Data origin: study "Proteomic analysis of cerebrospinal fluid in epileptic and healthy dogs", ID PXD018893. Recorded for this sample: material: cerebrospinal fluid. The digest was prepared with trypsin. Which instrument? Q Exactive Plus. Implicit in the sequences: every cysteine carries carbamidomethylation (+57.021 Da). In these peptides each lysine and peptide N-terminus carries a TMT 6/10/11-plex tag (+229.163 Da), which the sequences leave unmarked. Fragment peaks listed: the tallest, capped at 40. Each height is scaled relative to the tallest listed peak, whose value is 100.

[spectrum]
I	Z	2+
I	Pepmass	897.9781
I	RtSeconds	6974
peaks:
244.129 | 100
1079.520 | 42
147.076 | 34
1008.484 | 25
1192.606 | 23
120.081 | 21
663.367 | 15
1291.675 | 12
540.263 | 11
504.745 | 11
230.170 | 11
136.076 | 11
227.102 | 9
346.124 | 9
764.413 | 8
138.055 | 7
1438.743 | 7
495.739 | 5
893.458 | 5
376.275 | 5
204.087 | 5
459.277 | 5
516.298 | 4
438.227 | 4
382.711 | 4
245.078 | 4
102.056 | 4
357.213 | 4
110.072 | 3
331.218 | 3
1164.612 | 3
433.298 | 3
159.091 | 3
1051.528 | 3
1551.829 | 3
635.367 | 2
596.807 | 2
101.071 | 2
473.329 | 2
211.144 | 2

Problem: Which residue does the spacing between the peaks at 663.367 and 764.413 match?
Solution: Difference 101.046, in line with threonine (T) (residue mass 101.048).

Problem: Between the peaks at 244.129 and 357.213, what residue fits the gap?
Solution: The interval measures 113.084 and matches leucine or isoleucine (L/I), residue mass 113.084.

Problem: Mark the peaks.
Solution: y1 147.076, y2 244.129, y3 357.213, b1 331.218, b2 459.277, b3 516.298, b4 663.367, b5 764.413, b6 893.458, b7 1008.484, b8 1079.520, b9 1192.606, b10 1291.675, b11 1438.743, b12 1551.829, y2-NH3 227.102, a4 635.367, a8 1051.528, a9 1164.612, internal LP 211.144, internal ED 245.078, internal TED 346.124, immonium Q 101.071, immonium E 102.056, immonium F 120.081, cleaved tag 230.170

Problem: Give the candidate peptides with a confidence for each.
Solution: TQGFTEDAIVFLPQ
Match probability: 99%

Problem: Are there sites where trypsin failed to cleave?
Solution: Count: 0.

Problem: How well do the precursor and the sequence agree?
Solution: Calculated m/z 897.9774 implies an error of +0.8 ppm.